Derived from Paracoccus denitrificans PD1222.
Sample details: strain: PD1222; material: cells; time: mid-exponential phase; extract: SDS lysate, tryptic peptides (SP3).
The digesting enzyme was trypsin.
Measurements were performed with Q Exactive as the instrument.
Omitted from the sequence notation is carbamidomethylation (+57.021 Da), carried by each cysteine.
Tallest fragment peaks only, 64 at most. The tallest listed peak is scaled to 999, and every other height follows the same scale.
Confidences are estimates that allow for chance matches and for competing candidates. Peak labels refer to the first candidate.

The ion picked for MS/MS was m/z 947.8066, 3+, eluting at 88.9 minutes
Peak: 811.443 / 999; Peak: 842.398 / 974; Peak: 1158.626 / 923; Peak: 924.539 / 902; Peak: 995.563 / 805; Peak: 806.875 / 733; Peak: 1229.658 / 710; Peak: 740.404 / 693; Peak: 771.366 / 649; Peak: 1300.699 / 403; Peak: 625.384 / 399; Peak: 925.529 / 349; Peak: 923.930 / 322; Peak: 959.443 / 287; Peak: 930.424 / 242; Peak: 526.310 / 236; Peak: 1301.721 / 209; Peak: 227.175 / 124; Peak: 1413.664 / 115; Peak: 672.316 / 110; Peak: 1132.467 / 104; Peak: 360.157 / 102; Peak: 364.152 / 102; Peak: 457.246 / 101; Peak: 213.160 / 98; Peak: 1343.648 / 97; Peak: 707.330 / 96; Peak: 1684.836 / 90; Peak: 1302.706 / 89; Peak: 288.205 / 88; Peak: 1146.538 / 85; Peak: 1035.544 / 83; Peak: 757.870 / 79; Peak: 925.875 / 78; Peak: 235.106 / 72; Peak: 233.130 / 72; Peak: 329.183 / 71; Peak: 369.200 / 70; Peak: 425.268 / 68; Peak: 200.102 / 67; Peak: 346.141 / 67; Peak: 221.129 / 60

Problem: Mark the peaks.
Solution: 288.205: y2 +LR | 425.268: y3 +H | 526.310: y4 +T | 625.384: y5 +V | 740.404: y6 +D | 811.443: y7 +A | 924.539: y8 +L | 995.563: y9 +A | 1158.626: y10 +Y | 1229.658: y11 +A | 1300.699: y12 +A | 364.152: b3 +FTD | 930.424: b7 | 1413.664: b12 | 707.330: b12²⁺ | 771.366: b13²⁺ +Q | 806.875: b14²⁺ +A | 842.398: b15²⁺ +A | 923.930: b16²⁺ +Y | 959.443: b17²⁺ +A | 1684.836: y16-NH3 | 346.141: b3-H2O | 221.129: a2 | 200.102: AQ internal | 235.106: AY internal

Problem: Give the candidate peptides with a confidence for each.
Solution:
1) FTDWSHRPLSDAQAAYALADVTHLR (prob. 99%)

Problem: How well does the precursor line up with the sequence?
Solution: m/z calculated: 947.8071. Resulting error: -0.5 ppm.

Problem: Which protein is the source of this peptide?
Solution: Ribonuclease D (rnd, A1B391), residues 156 to 180.

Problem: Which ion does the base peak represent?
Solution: m/z 811.443 is due to y7, that is, the last 7 residues (ADVTHLR), charge 1+.

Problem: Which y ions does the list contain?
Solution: y2, y3, y4, y5, y6, y7, y8, y9, y10, y11 and y12.